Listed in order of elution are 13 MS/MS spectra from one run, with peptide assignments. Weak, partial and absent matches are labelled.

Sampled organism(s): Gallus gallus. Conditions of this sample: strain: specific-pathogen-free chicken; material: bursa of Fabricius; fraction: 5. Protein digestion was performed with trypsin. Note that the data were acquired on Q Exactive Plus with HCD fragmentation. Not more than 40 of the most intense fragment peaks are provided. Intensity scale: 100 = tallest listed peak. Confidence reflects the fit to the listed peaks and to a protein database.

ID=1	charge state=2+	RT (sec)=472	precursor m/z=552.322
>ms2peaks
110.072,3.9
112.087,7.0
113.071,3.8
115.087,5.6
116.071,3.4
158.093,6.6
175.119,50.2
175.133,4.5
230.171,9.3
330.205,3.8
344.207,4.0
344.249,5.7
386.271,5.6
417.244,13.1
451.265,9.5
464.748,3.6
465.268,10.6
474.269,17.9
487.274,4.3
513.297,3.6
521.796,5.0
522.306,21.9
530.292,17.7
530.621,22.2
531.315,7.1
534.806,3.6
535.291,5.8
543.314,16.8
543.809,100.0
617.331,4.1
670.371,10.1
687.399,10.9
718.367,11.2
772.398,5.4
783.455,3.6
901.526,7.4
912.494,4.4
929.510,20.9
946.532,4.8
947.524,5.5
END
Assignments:
| m/z | ion |
|---|---|
| 175.119 | y1 +R |
| 417.244 | y3 +LE |
| 617.331 | y5 +AE |
| 718.367 | y6 +T |
| 386.271 | b1 +[+229.1629]-R |
| 687.399 | b4 +TAE |
| 344.207 | b4²⁺ |
| 929.510 | b6 +LE |
| 465.268 | b6²⁺ |
| 158.093 | y1-NH3 |
| 670.371 | b4-NH3 |
| 783.455 | b5-NH3 |
| 912.494 | b6-NH3 |
| 901.526 | a6 |
| 543.314 | precursor-H2O²⁺ |
| 543.809 | precursor-NH3²⁺ |
| 112.087 | imm. R-NH3 |
| 230.171 | whole tag |
Possible peptides:
1. [+229.1629]-RTAELER - 0.30
Measured neutral mass: 1102.629 Da

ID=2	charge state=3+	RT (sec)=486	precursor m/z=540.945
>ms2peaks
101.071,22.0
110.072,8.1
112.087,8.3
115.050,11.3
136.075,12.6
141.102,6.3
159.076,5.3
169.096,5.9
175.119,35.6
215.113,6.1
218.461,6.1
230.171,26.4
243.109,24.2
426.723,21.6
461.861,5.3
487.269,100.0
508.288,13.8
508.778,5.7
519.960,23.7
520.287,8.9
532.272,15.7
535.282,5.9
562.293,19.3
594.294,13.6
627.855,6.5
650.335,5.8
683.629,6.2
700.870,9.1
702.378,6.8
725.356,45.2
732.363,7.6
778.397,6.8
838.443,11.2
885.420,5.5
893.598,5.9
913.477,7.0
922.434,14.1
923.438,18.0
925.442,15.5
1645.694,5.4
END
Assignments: no assignments
Possible peptides: none found
Measured neutral mass: 1619.813 Da

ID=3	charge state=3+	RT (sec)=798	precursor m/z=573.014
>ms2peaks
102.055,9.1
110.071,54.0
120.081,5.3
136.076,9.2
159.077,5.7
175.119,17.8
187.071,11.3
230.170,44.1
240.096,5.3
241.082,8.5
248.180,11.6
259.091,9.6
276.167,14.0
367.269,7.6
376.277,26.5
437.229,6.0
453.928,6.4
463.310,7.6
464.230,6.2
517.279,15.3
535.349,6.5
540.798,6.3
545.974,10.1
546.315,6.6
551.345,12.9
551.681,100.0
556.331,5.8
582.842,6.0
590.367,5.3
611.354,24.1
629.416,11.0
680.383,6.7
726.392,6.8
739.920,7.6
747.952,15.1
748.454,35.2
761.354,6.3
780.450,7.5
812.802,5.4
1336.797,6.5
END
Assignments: no assignments
Possible peptides: no peptide assigned
Measured neutral mass: 1716.020 Da

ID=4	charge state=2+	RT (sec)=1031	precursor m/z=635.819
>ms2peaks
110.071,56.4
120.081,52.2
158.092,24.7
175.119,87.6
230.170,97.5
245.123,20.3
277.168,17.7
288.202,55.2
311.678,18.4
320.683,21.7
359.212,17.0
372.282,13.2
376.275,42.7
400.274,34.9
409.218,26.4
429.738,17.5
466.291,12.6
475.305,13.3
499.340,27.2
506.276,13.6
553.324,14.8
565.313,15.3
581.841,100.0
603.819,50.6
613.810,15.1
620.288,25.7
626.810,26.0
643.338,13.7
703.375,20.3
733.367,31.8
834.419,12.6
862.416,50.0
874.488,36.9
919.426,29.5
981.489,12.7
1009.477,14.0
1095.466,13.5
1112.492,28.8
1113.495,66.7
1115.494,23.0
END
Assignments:
| m/z | ion |
|---|---|
| 175.119 | y1 +R |
| 409.218 | y3 +FS |
| 359.212 | b1 +[+229.1629]-E |
| 620.288 | b3 +C[+57.0215]T |
| 733.367 | b4 +L |
| 862.416 | b5 +E |
| 1009.477 | b6 +F |
| 158.092 | y1-NH3 |
| 245.123 | y2-NH3 |
| 834.419 | a5 |
| 981.489 | a6 |
| 626.810 | precursor-H2O²⁺ |
| 120.081 | imm. F |
| 230.170 | whole tag |
Possible peptides:
1. [+229.1629]-EC[+57.0215]TLEFSR - 0.80
Measured neutral mass: 1269.623 Da

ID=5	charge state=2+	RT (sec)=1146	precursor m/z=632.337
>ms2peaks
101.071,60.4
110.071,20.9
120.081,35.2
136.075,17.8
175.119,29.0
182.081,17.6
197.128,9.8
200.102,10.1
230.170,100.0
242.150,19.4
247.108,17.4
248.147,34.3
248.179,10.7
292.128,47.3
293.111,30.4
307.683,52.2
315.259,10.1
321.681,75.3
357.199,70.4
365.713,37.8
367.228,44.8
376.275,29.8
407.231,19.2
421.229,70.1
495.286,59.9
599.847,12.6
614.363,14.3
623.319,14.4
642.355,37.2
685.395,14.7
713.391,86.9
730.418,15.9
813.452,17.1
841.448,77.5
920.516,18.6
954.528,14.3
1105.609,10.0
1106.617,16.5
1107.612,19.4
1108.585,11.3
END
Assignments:
| m/z | ion |
|---|---|
| 182.081 | y1 +Y |
| 367.228 | b1 +[+229.1629]-H |
| 495.286 | b2 +Q |
| 642.355 | b3 +F |
| 713.391 | b4 +A |
| 357.199 | b4²⁺ |
| 841.448 | b5 +Q |
| 421.229 | b5²⁺ |
| 954.528 | b6 +L |
| 292.128 | y2-H2O |
| 293.111 | y2-NH3 |
| 614.363 | a3 |
| 685.395 | a4 |
| 813.452 | a5 |
| 200.102 | internal AQ |
| 242.150 | internal QL |
| 101.071 | imm. Q |
| 110.071 | imm. H |
| 120.081 | imm. F |
| 136.075 | imm. Y |
| 230.170 | whole tag |
Possible peptides:
1. [+229.1629]-HQFAQLQY - 0.95
Molecular formula: C56[13C]4H87N14[15N]O15
Calculated mass: 1262.6611 Da
Measured neutral mass: 1262.659 Da
Order not shown by the fragments: none

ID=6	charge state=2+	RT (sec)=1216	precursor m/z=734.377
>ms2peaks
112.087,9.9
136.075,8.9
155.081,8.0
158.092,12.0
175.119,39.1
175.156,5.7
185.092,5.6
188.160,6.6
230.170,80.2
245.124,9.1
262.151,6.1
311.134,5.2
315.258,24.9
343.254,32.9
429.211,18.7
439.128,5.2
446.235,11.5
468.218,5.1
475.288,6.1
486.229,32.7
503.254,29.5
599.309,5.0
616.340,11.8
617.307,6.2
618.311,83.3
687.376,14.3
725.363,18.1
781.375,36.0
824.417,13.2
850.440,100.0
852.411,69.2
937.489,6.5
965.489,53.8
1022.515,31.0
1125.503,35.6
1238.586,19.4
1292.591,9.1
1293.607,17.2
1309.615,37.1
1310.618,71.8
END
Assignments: no assignments
Possible peptides: unassigned
Measured neutral mass: 1466.739 Da

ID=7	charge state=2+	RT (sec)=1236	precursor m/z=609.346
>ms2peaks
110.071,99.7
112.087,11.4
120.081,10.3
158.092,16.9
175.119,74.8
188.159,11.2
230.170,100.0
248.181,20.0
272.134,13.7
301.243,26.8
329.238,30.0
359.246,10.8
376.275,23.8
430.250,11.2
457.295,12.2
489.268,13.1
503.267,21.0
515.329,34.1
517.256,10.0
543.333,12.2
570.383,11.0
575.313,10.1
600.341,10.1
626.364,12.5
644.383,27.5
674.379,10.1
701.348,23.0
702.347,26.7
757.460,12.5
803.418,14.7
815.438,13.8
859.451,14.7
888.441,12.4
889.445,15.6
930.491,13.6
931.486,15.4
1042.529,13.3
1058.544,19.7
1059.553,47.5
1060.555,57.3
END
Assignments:
| m/z | ion |
|---|---|
| 175.119 | y1 +R |
| 359.246 | y3 +AL |
| 889.445 | y7 |
| 329.238 | b1 +[+229.1629]-V |
| 457.295 | b2 +Q |
| 570.383 | b3 +I |
| 859.451 | b5 +C[+57.0215]E |
| 930.491 | b6 +A |
| 158.092 | y1-NH3 |
| 301.243 | a1 |
| 600.341 | precursor-H2O²⁺ |
| 112.087 | imm. R-NH3 |
| 230.170 | whole tag |
| 931.486 | b6 M+1 |
Possible peptides:
1. [+229.1629]-VQIC[+57.0215]EALR - 0.80
Measured neutral mass: 1216.677 Da

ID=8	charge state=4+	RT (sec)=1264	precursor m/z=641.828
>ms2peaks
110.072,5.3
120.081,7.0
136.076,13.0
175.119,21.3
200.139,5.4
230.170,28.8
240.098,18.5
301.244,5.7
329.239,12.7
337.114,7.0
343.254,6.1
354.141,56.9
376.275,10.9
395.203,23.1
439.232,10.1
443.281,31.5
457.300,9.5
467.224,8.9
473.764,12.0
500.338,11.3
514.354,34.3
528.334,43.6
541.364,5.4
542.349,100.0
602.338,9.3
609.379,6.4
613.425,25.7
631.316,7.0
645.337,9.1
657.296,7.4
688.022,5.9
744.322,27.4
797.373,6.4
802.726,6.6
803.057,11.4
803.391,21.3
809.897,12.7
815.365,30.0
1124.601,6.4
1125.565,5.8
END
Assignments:
| m/z | ion |
|---|---|
| 175.119 | y1 +R |
| 631.316 | y5 |
| 809.897 | y13²⁺ |
| 473.764 | b4²⁺ |
| 645.337 | b12³⁺ |
| 688.022 | b13³⁺ +Q |
| 230.170 | whole tag |
Possible peptides:
1. [+229.1629]-EK[+229.1629]DDVQRAEC[+57.0215]MLQQAER - 0.40
Measured neutral mass: 2563.283 Da

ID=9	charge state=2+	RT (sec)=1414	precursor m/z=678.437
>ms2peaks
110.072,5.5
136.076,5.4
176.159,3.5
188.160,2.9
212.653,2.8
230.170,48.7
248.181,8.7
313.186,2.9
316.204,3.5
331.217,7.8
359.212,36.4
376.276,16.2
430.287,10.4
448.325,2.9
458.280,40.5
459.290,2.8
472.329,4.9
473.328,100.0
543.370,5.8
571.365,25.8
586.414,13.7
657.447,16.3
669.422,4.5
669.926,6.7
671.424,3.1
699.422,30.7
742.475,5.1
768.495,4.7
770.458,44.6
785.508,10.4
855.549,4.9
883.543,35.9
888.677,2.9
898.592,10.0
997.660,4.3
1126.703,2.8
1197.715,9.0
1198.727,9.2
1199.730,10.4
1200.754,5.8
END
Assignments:
| m/z | ion |
|---|---|
| 376.276 | y1 +K[+229.1629] |
| 473.328 | y2 +P |
| 586.414 | y3 +L |
| 785.508 | y5 +AQ |
| 898.592 | y6 +L |
| 458.280 | b2 +[+229.1629]-LD |
| 571.365 | b3 +L |
| 770.458 | b5 +AQ |
| 883.543 | b6 +L |
| 430.287 | a2 |
| 543.370 | a3 |
| 855.549 | a6 |
| 669.926 | precursor-NH3²⁺ |
| 313.186 | internal LAQ |
| 230.170 | whole tag |
Possible peptides:
1. [+229.1629]-LDLAQLPK[+229.1629] - 0.30
2. [+229.1629]-LDALQLPK[+229.1629] - 0.10
Measured neutral mass: 1354.859 Da

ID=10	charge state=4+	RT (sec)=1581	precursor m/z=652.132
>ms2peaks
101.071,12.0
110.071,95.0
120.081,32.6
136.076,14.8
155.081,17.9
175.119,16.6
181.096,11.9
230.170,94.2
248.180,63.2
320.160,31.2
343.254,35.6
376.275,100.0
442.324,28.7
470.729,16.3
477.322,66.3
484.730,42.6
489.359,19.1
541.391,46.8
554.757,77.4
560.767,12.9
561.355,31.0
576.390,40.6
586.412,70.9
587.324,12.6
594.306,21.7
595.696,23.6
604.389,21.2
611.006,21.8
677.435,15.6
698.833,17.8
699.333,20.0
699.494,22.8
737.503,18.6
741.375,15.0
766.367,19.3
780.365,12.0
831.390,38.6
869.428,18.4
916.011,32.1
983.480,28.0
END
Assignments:
| m/z | ion |
|---|---|
| 376.275 | y1 +K[+229.1629] |
| 489.359 | y2 +L |
| 586.412 | y3 +P |
| 343.254 | b1 +[+229.1629]-L |
| 587.324 | b3 +ED |
| 831.390 | b5 +ED |
| 230.170 | whole tag |
Possible peptides:
1. [+229.1629]-LEDEDISC[+57.0215]K[+229.1629]K[+229.1629]NPLK[+229.1629] - 0.90
Molecular formula: C103[13C]16H201N23[15N]4O34S
Calculated mass: 2604.4968 Da
Measured neutral mass: 2604.499 Da
Order not shown by the fragments: E2-D3, E4-D5, I6-N11

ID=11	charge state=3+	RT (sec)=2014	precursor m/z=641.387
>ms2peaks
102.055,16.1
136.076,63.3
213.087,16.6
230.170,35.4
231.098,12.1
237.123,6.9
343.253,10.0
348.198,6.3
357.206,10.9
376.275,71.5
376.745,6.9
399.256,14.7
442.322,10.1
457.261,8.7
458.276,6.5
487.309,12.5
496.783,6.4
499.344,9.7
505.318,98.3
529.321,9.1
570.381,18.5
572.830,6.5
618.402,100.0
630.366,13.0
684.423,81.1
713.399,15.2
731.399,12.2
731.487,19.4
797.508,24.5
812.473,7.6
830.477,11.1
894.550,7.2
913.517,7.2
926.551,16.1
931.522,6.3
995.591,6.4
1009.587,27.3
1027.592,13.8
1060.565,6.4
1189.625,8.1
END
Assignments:
| m/z | ion |
|---|---|
| 376.275 | y1 +K[+229.1629] |
| 505.318 | y2 +E |
| 618.402 | y3 +I |
| 343.253 | b1 +[+229.1629]-L |
| 458.276 | b2 +D |
| 630.366 | b4 +TA |
| 830.477 | b6 +SI |
| 931.522 | b7 +T |
| 487.309 | y2-H2O |
| 812.473 | b6-H2O |
| 913.517 | b7-H2O |
| 457.261 | internal ITIE |
| 102.055 | imm. E |
| 230.170 | whole tag |
Possible peptides:
1. [+229.1629]-LDTASITGTITIEK[+229.1629] isolated at M+1 - 0.85
Molecular formula: C79[13C]8H151N17[15N]2O28
Calculated mass: 1920.1185 Da
Measured neutral mass: 1921.139 Da (M+1 peak)
Order not shown by the fragments: T3-A4, S5-I6, G8-T11

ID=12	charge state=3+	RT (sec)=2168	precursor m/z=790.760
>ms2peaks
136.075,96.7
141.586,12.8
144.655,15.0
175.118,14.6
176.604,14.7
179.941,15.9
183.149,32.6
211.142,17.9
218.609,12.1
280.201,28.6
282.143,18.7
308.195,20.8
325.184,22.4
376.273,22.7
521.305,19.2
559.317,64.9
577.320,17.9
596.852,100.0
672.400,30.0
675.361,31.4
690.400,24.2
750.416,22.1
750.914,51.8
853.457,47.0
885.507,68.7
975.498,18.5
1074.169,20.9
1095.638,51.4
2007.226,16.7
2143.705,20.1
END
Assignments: no assignments
Possible peptides: unknown
Measured neutral mass: 2369.258 Da

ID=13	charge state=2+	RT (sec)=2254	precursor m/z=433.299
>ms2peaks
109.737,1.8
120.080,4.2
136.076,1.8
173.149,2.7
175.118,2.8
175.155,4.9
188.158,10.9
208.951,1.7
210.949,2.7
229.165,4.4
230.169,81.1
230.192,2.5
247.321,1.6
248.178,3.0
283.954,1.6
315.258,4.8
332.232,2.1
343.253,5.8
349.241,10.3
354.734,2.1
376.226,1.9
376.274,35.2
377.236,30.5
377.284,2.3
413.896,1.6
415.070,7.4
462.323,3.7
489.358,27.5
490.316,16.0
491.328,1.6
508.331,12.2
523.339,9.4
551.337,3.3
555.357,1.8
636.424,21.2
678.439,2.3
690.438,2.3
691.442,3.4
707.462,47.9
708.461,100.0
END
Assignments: no assignments
Possible peptides: no reliable match
Measured neutral mass: 864.583 Da